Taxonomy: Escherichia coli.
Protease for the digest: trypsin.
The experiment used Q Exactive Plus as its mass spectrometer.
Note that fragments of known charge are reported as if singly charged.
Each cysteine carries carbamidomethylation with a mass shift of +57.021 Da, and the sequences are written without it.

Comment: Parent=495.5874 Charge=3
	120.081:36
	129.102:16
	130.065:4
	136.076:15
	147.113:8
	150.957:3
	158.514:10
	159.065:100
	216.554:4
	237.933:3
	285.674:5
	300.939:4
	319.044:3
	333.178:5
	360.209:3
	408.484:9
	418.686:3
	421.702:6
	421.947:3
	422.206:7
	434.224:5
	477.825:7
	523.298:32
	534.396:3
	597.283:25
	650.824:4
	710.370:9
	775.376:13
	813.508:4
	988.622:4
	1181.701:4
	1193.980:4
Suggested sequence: KISWMEIYTGEK
Certainty: 90%
Molecular formula: C68H105N15O20S; Mass error: +1.5 ppm; Explained intensity: 26%; Cleavages seen: 5 of 11; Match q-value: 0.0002; Protein's organism: Escherichia coli; Residues the ladder does not order: K1-E6, G10-E11
Assigned peaks:
	120.081:36 ?
	129.102:16 y1-H2O
	130.065:4 ?
	136.076:15 immonium Y
	147.113:8 y1
	150.957:3 ?
	158.514:10 ?
	159.065:100 ?
	216.554:4 ?
	237.933:3 ?
	285.674:5 ?
	300.939:4 ?
	319.044:3 ?
	333.178:5 y3
	360.209:3 ?
	408.484:9 ?
	418.686:3 ?
	421.702:6 ?
	421.947:3 ?
	422.206:7 ?
	434.224:5 y4
	477.825:7 ?
	523.298:32 ?
	534.396:3 ?
	597.283:25 y5
	650.824:4 ?
	710.370:9 y6
	775.376:13 b6
	813.508:4 ?
	988.622:4 ?
	1181.701:4 ?
	1193.980:4 ?